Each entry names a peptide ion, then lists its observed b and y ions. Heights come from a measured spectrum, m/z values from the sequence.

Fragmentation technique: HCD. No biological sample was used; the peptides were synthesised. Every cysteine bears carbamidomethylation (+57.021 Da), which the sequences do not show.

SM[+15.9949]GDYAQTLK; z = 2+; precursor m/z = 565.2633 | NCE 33
147.113 133 y1
235.075 309 b2
260.197 77 y2
292.096 49 b3
361.245 168 y3
362.205 3 y6^2
407.123 44 b4
489.303 95 y4
521.747 61 y9^2
560.340 188 y5
570.186 12 b5
641.224 15 b6
723.404 216 y6
769.282 8 b7
838.430 111 y7
870.330 6 b8
895.452 999 y8
1042.487 5 y9

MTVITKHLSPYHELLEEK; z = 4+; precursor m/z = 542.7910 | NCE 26
147.113 57 y1
233.095 202 b2
276.155 123 y2
332.164 13 b3
445.248 14 b4
449.237 63 y7^2
462.770 12 b8^2
498.924 85 y12^3
506.286 47 b9^2
513.266 41 b13^3
518.282 44 y4
541.623 37 y13^3
550.961 37 b14^3
575.305 153 y14^3
579.295 139 y9^2
613.000 381 y15^3
622.812 105 y10^2
631.366 59 y5
631.669 58 b16^3
636.344 42 b11^2
646.023 961 y16^3
679.354 64 y11^2
679.705 999 y17^3
704.874 17 b12^2
747.883 161 y12^2
760.409 98 y6
862.454 97 y14^2
882.479 52 b15^2
897.468 51 y7
918.996 89 y15^2
947.001 19 b16^2

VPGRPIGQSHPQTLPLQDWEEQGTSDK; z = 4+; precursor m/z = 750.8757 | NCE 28
147.113 47 y1
197.128 6 b2
262.140 32 y2
339.208 80 b7^2
349.172 89 y3
382.675 7 y7^2
410.251 17 b4
450.219 50 y4
452.577 45 b13^3
490.272 85 b14^3
507.241 210 y5
515.283 13 b10^2
522.623 47 b15^3
540.236 34 y9^2
560.318 11 b16^3
597.749 8 y10^2
603.004 12 b17^3
620.388 8 b6
627.839 47 b12^2
635.299 117 y6
641.346 36 b18^3
661.778 9 y11^2
678.363 153 b13^2
703.373 21 b19^3
734.905 999 b14^2
764.342 371 y7
766.847 13 y13^2
783.431 44 b15^2
839.973 456 b16^2
851.094 10 b23^3
892.500 9 b9
893.385 363 y8
904.002 203 b17^2
952.130 7 b26^3
961.516 573 b18^2
1029.559 104 b10
1054.555 60 b19^2
1079.464 123 y9
1119.077 37 b20^2
1183.598 16 b21^2
1194.491 231 y10
1322.550 34 y11
1435.634 7 y12
1468.802 43 b14

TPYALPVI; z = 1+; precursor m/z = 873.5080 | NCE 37
199.108 244 b2
231.170 90 y2
328.223 232 y3
362.171 802 b3
433.208 999 b4
441.307 43 y4
546.292 70 b5

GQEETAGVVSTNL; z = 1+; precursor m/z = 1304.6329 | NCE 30
186.087 197 b2
246.145 149 y2
315.130 290 b3
347.193 111 y3
434.225 185 y4
444.173 228 b4
533.293 176 y5
545.220 142 b5
616.257 327 b6
632.361 34 y6
673.279 423 b7
689.383 82 y7
772.347 999 b8
861.468 47 y9
871.416 370 b9
958.448 79 b10

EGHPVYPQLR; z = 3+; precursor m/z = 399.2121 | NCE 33
175.119 275 y1
257.161 327 y4^2
288.203 242 y2
324.130 298 b3
388.227 97 y6^2
416.262 318 y3
421.183 98 b4
513.314 999 y4
520.251 214 b5
676.378 92 y5
683.315 56 b6
872.499 45 y7

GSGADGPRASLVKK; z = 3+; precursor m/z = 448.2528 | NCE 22
145.061 149 b2
147.113 15 y1
202.082 8 b3
273.119 19 b4
275.208 6 y2
374.276 1 y3
388.146 10 b5
428.699 2 b10^2
449.795 11 y8^2
478.306 104 y9^2
487.360 2 y4
534.775 2 b12^2
535.819 158 y10^2
571.338 96 y11^2
598.823 3 b13^2
599.849 999 y12^2
643.365 9 y13^2
645.429 1 y6
1068.543 2 b12

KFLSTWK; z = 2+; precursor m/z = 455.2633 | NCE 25
147.113 143 y1
276.171 56 b2
333.192 89 y2
389.255 37 b3
434.240 40 y3
521.272 172 y4
577.334 37 b5
634.356 530 y5
763.414 121 b6
781.424 999 y6

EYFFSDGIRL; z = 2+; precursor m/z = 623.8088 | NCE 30
132.102 26 y1
288.203 83 y2
293.113 344 b2
401.287 30 y3
404.222 29 y7^2
440.182 78 b3
458.309 308 y4
477.756 34 y8^2
573.336 221 y5
660.367 999 y6
807.436 846 y7
954.504 640 y8

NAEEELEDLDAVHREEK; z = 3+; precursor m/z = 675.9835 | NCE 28
147.113 26 y1
186.087 449 b2
276.155 43 y2
315.130 209 b3
349.683 13 y5^2
399.217 7 y6^2
405.198 17 y3
434.735 45 y7^2
444.173 42 b4
492.249 33 y8^2
548.791 103 y9^2
561.299 63 y4
573.215 28 b5
606.304 158 y10^2
670.826 331 y11^2
698.358 129 y5
727.368 409 y12^2
791.889 398 y13^2
797.426 43 y6
856.410 841 y14^2
868.464 119 y7
920.932 999 y15^2
956.450 148 y16^2
983.490 63 y8
1096.575 49 y9
1211.601 30 y10
1340.644 25 y11

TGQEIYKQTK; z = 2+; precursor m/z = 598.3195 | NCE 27
147.113 328 y1
159.076 234 b2
416.178 534 b4
504.314 389 y4
519.285 382 y8^2
547.796 441 y9^2
667.377 545 y5
780.461 502 y6
909.504 999 y7
1049.526 357 b9

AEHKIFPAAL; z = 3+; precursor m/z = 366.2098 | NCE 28
132.102 999 y1
201.087 26 b2
203.139 115 y2
338.146 201 b3
363.700 63 b6^2
412.227 75 b7^2
447.745 168 b8^2
466.241 44 b4
483.264 60 b9^2
579.325 77 b5
631.381 165 y6
726.393 160 b6
894.483 34 b8

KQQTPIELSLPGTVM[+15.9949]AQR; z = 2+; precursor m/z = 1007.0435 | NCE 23
175.119 75 y1
257.161 69 b2
385.219 98 b3
486.267 375 b4
521.250 61 y4
620.318 31 y5
696.404 105 b6
764.414 81 y14^2
778.388 32 y7
825.446 157 b7
875.440 999 y8
878.967 72 y16^2
938.531 221 b8
942.996 248 y17^2
988.524 178 y9
1025.563 101 b9
1075.556 288 y10
1138.647 565 b10
1188.641 198 y11
1235.699 31 b11
1430.767 46 y13
1492.837 31 b14
1527.820 539 y14
1628.868 75 y15
1756.926 69 y16

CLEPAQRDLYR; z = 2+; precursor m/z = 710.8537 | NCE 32
175.119 734 y1
274.122 328 b2
403.165 188 b3
451.266 557 y3
509.775 999 y8^2
970.441 501 b8
1246.589 148 b10